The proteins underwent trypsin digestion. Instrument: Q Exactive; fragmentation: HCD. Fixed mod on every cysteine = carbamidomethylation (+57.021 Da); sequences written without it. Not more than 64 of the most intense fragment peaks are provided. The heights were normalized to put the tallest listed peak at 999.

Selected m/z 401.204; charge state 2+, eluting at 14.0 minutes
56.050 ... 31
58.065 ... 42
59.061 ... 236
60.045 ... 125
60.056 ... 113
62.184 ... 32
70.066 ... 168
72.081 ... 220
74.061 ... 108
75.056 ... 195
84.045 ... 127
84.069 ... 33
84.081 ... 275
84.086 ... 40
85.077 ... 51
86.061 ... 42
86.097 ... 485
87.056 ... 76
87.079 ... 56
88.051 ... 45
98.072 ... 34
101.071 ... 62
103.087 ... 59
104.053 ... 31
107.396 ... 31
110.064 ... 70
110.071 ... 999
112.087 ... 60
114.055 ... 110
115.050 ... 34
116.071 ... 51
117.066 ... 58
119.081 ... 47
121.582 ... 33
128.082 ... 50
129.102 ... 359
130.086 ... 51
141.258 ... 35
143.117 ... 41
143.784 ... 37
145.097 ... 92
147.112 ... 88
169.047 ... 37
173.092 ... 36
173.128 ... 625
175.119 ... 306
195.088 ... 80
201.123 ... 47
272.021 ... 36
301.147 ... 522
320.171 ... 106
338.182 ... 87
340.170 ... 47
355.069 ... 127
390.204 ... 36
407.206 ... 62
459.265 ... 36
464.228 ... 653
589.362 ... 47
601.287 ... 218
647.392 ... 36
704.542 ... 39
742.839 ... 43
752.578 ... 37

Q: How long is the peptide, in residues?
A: Residue count: 7.

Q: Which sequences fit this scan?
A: SLHGMTR
ID confidence: 85%
Next best: something else (confidence 15%)

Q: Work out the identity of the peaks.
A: immonium H at 110.07 | y4 at 464.23 | a2 at 173.13 | y5 2+ at 301.15 | immonium L/I at 86.10 | y1 at 175.12 | y5 at 601.29 | a1 at 60.05 | immonium T at 74.06 | b3-H2O at 320.17 | b3 at 338.18 | internal-HG at 195.09 | y3 at 407.21 | immonium R-NH3 at 112.09 | b2 at 201.12 | immonium M at 104.05

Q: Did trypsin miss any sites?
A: No missed sites.

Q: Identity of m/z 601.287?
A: The signal at m/z 601.287 corresponds to y5, namely the last 5 residues (HGMTR), charge 1+.

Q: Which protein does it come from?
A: Large ribosomal subunit protein uL6 (rplF, E6MHL1, Pseudoramibacter alactolyticus), residues 63 to 69.